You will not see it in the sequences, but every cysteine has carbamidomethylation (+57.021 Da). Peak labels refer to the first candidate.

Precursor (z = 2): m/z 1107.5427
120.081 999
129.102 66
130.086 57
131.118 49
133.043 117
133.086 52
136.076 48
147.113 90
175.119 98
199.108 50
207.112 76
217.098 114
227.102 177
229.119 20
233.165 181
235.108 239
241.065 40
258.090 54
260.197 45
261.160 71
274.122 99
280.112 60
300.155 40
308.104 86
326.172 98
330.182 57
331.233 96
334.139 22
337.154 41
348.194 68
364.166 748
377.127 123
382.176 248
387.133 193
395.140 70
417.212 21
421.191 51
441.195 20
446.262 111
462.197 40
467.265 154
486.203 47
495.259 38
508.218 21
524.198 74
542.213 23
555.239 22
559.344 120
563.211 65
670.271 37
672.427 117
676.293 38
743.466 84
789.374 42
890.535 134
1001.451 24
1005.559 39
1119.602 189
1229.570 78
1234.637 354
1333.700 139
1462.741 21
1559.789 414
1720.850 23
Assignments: 147.113 = y1, 260.197 = y2, 331.233 = y3, 446.262 = y4, 559.344 = y5, 672.427 = y6, 743.466 = y7, 890.535 = y8, 1005.559 = y9, 1119.602 = y10, 1234.637 = y11, 1333.700 = y12, 1462.741 = y13, 1559.789 = y14, 235.108 = b2, 382.176 = b3, 495.259 = b4, 129.102 = y1-H2O, 130.086 = y1-NH3, 217.098 = b2-H2O, 364.166 = b3-H2O, 207.112 = a2, 467.265 = a4, 199.108 = PE-CO internal, 227.102 = PE internal, 229.119 = EV internal, 233.165 = FI-CO internal, 258.090 = CP internal, 261.160 = FI internal, 274.122 = IC internal, 300.155 = LDA internal, 326.172 = PEV internal, 330.182 = SFI-H2O internal, 334.139 = DFA internal, 348.194 = SFI internal, 387.133 = CPE internal, 421.191 = FIC internal, 441.195 = PEVN(+0.98) internal, 486.203 = CPEV internal, 508.218 = SFIC internal, 555.239 = PEVN(+0.98)N internal, 670.271 = PEVN(+0.98)ND internal, 120.081 = immonium F, 133.043 = immonium C(cam)
Best candidate: FSFICPEVN(+0.98)NDFALLDALK
Probability correct: 0.98
Explained intensity: 85% | Bond coverage: 17 of 18 | Observed mass: 2213.071 Da

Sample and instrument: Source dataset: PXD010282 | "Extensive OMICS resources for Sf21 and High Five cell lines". The study's record names Spodoptera frugiperda and Trichoplusia ni. Sample conditions: strain: Sf21; material: cells; extract: tryptic peptides, high pH reversed-phase prefractionated; method: MaxQuant Andromeda peak list, HCD FTMS. Proteins were proteolysed with trypsin. Charge deconvolution was applied to those fragments whose charge was readable.